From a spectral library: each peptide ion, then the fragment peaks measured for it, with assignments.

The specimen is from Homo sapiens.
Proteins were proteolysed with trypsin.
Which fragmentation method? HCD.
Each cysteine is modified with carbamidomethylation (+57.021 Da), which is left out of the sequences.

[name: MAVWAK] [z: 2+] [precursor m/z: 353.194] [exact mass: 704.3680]
MZ | abundance | Ion
120.082 | 3 | 
127.088 | 6 | 
129.103 | 19 | y1-H2O
130.070 | 23 | 
130.087 | 10 | y1-NH3
136.077 | 6 | 
143.119 | 4 | internal-AV-CO
147.114 | 22 | y1
158.064 | 6 | 
159.093 | 38 | immonium W
171.114 | 5 | internal-AV
175.091 | 50 | a2
175.120 | 8 | 
187.088 | 5 | 
197.130 | 5 | 
200.141 | 8 | y2-H2O
203.086 | 23 | b2
218.152 | 48 | y2
226.156 | 3 | 
230.130 | 4 | internal-WA-CO
249.161 | 4 | 
258.125 | 7 | internal-WA
258.163 | 4 | internal-VW-CO
286.157 | 14 | internal-VW
302.153 | 3 | b3
322.190 | 5 | 
329.193 | 14 | 
357.194 | 29 | internal-AVW
375.240 | 5 | 
393.227 | 5 | 
400.238 | 3 | 
404.232 | 58 | y3
428.233 | 12 | internal-AVWA
430.306 | 5 | 
453.260 | 4 | 
464.264 | 10 | 
503.300 | 51 | y4
567.346 | 3 | 
574.339 | 100 | y5
584.323 | 11 | 
Match confidence: 98%

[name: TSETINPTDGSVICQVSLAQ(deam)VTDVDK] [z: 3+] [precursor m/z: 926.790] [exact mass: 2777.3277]
MZ | abundance | Ion
129.103 | 11 | y1-H2O
133.044 | 26 | immonium C(cam)
147.114 | 20 | y1
178.066 | 18 | 
189.088 | 18 | b2
201.125 | 12 | internal-SL
262.141 | 46 | y2
274.124 | 13 | internal-IC
289.098 | 54 | internal-CQ
300.120 | 27 | b3-H2O
318.131 | 18 | b3
361.211 | 25 | y3
388.166 | 16 | internal-CQV
401.167 | 46 | b4-H2O
402.176 | 20 | 
419.180 | 34 | b4
476.238 | 46 | y4
496.242 | 18 | 
504.270 | 13 | a5
514.254 | 49 | b5-H2O
532.265 | 25 | b5
539.249 | 16 | 
557.261 | 11 | internal-PTDGSV
577.286 | 49 | y5
610.284 | 13 | 
611.276 | 11 | 
628.297 | 30 | b6-H2O
629.291 | 20 | 
646.308 | 33 | b6
670.345 | 11 | 
676.355 | 36 | y6
805.399 | 55 | y7
876.436 | 90 | y8
958.436 | 14 | 
959.435 | 14 | b9
989.521 | 33 | y9
1058.519 | 14 | y20-NH3^2
1067.527 | 17 | 
1076.553 | 100 | y10
1175.622 | 29 | y11
Match confidence: 99%

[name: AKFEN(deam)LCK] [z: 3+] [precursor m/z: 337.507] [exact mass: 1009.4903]
MZ | abundance | Ion
102.056 | 7 | immonium E
110.072 | 9 | 
116.017 | 5 | 
120.082 | 70 | immonium F
129.103 | 100 | y1-H2O
130.087 | 20 | y1-NH3
131.119 | 6 | 
133.044 | 18 | immonium C(cam)
136.077 | 7 | 
147.114 | 26 | y1
155.119 | 5 | 
175.120 | 13 | 
183.114 | 8 | b2-NH3
197.130 | 4 | 
199.182 | 7 | 
200.140 | 14 | b2
201.125 | 9 | 
229.101 | 5 | 
246.128 | 15 | internal-LC-CO
249.124 | 11 | internal-FE-CO
272.106 | 5 | 
274.123 | 8 | internal-LC
277.120 | 6 | internal-FE
280.159 | 9 | 
289.134 | 10 | y2-H2O
290.116 | 8 | y2-NH3
307.145 | 49 | y2
313.152 | 9 | 
347.211 | 5 | b3
392.148 | 5 | internal-FEN(deam)
413.217 | 5 | 
420.230 | 14 | y3
446.275 | 5 | 
535.257 | 10 | y4
559.309 | 13 | 
591.280 | 5 | b5
625.297 | 9 | 
646.290 | 5 | y5-H2O
664.297 | 4 | y5
811.371 | 6 | y6
Match confidence: 99%